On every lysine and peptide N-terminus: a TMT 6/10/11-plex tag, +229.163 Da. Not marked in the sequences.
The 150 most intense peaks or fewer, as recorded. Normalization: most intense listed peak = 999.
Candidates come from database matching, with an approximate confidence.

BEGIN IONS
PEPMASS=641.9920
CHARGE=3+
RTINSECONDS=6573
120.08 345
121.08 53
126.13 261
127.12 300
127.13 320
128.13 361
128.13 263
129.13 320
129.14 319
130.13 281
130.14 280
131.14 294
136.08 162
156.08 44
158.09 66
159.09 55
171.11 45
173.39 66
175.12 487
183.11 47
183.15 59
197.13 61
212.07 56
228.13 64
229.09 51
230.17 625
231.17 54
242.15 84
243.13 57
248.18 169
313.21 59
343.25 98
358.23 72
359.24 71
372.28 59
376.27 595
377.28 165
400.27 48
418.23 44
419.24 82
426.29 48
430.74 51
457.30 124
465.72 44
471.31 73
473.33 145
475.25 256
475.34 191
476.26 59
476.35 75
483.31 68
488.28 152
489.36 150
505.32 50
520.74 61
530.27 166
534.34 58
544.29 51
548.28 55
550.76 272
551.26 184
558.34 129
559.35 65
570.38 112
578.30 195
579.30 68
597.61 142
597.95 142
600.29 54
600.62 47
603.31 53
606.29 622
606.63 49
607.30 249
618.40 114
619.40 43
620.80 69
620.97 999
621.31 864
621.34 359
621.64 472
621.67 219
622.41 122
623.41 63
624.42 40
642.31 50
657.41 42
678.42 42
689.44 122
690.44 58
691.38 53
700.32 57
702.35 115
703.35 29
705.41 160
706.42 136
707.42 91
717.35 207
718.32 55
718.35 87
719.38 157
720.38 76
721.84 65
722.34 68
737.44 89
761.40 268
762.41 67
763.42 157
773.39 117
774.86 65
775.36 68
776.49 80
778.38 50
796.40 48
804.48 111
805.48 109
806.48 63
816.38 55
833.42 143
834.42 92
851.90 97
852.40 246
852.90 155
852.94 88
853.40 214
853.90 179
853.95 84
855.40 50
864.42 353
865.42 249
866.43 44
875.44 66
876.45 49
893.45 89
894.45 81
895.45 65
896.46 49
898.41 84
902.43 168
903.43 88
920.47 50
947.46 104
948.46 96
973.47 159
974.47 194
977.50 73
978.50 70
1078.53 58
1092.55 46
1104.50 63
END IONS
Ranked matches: {"GMGMINNLFNDEAIR": "99%"}
Modified residues: only the fixed ones; Chemical formula: C79[13C]4H135N22[15N]O25S2; Mass error: -0.2 ppm; Intensity explained: 39%; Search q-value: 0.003; Taxon: Drosophila melanogaster; Measured neutral mass: 1922.954 Da; Order not fixed by the main ion series: G1-M2, A13-I14
Interpreted peaks:
120.08	F immonium
121.08	F immonium M+1
126.13	tag reporter
127.12	tag reporter
127.13	tag reporter
128.13	tag reporter
128.13	tag reporter
129.13	tag reporter
129.14	tag reporter
130.13	tag reporter
130.14	tag reporter
131.14	tag reporter
158.09	y1-NH3+
175.12	y1+
230.17	tag ion
231.17	tag ion M+1
359.24	y3+
418.23	b2+
475.25	b3+
476.26	b3+ M+1
488.28	y4+
578.30	a4+
579.30	a4+ M+1
603.31	y5+
606.29	b4+
607.30	b4+ M+1
691.38	a5+
700.32	y6-NH3+
717.35	y6+
718.35	y6+ M+1
719.38	b5+
720.38	b5+ M+1
833.42	b6+
834.42	b6+ M+1
864.42	y7+
865.42	y7+ M+1
866.43	y7+ M+2
947.46	b7+
948.46	b7+ M+1
977.50	y8+
978.50	y8+ M+1

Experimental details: The sample was sourced from Drosophila melanogaster. Sample details: run type: fraction series; strain: w1118; material: thorax (skeletal muscle), male; mixed conditions: age 1 week and 8 weeks; fraction: 2. The peptides come from proteins digested with trypsin. Instrument and fragmentation method: Orbitrap Fusion, HCD.